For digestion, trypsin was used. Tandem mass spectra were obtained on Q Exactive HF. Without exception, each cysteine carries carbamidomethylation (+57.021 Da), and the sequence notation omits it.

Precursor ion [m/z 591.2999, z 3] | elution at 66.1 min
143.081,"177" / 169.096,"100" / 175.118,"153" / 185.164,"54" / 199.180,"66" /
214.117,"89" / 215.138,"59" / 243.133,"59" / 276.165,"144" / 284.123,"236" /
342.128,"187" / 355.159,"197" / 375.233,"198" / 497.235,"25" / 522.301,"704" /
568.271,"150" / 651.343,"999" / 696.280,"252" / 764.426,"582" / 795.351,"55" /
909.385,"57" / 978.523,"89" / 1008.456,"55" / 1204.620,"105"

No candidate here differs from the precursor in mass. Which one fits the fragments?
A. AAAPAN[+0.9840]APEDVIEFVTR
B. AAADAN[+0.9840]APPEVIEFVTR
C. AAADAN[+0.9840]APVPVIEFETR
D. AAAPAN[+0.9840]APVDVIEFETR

(A)
The matched b and y ions number 14 for A, 10 for B, 4 for C and 7 for D.

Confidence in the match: 95%
Matched peaks: {"b2": 143.081, "int. AP": 169.096, "y1": 175.118, "b3": 214.117, "int. IE-CO": 215.138, "int. IE": 243.133, "y2": 276.165, "int. PAN[+0.9840]": 284.123, "int. PED": 342.128, "int. APAN[+0.9840]": 355.159, "y3": 375.233, "b6": 497.235, "y4": 522.301, "b7": 568.271, "y5": 651.343, "y6": 764.426, "b10": 909.385, "y8": 978.523, "b11": 1008.456, "y10": 1204.620}